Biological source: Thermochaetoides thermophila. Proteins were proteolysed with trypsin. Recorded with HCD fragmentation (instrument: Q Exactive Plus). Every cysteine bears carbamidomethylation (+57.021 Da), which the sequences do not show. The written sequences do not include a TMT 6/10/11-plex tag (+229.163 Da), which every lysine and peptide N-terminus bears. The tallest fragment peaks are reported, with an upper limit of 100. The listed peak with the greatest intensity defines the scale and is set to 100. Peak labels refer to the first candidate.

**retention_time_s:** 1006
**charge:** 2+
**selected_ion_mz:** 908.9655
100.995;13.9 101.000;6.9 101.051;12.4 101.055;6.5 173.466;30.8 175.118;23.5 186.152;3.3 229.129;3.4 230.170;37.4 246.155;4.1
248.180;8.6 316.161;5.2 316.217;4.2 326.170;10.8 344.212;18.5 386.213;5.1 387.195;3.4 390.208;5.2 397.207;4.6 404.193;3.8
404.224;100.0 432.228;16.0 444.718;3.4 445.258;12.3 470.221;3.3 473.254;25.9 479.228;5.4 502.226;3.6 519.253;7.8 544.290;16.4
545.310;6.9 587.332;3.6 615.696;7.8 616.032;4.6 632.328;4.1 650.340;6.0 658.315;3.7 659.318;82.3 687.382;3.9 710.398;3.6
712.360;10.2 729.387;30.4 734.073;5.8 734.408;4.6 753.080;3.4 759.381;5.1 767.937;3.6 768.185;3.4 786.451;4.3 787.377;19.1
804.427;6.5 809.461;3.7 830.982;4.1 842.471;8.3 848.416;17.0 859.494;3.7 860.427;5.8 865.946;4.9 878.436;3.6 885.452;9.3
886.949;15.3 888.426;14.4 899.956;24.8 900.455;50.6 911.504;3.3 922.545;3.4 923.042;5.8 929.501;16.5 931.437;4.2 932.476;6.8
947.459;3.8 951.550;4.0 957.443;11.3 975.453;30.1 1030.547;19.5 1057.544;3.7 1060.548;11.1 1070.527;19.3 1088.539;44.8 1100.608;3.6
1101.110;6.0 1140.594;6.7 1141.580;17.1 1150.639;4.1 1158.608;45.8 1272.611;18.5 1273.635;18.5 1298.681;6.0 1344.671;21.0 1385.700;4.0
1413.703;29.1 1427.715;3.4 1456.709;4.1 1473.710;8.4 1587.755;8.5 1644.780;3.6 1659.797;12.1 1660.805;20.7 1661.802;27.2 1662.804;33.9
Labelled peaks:
- y1 +R, 175.118
- y2 +A, 246.155
- y4 +AS, 404.224
- y5 +D, 519.253
- y7 +PL, 729.387
- y8 +L, 842.471
- y9 +S, 929.501
- y10 +T, 1030.547
- y11 +Q, 1158.608
- y12 +D, 1273.635
- y13 +A, 1344.671
- y14 +E, 1473.710
- b1 +N, 344.212
- b2 +E, 473.254
- b3 +A, 544.290
- b4 +D, 659.318
- b5 +Q, 787.377
- b6 +T, 888.426
- b7 +S, 975.453
- b8 +L, 1088.539
- b10 +PL, 1298.681
- b11 +D, 1413.703
- y2-NH3, 229.129
- y3-NH3, 316.161
- y4-H2O, 386.213
- y4-NH3, 387.195
- y5-NH3, 502.226
- y7-NH3, 712.360
- y11-H2O, 1140.594
- y11-NH3, 1141.580
- b7-H2O, 957.443
- b8-H2O, 1070.527
- a1, 316.217
- a2, 445.258
- a5, 759.381
- a6, 860.427
- a7, 947.459
- a8, 1060.548
- a11, 1385.700
- precursor-H2O(2+), 899.956
- precursor-NH3(2+), 900.455
- internal-PLD, 326.170
- internal-PLDA, 397.207
- intact tag, 230.170
Putative peptide: NEADQTSLPLDASAR (prob. 0.99)
Modified residues: only the fixed ones; Elemental formula: C72[13C]4H126N21[15N]O29; Theoretical neutral mass: 1815.9166 Da; Mass error: -0.1 ppm; Intensity explained: 66%; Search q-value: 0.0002; Source protein: Protoheme IX farnesyltransferase, mitochondrial (CTHT_0018240, G0S2S0); Position in protein: 175-189; Measured neutral mass: 1815.916 Da; Order taken from the database: P9-L10, A12-S13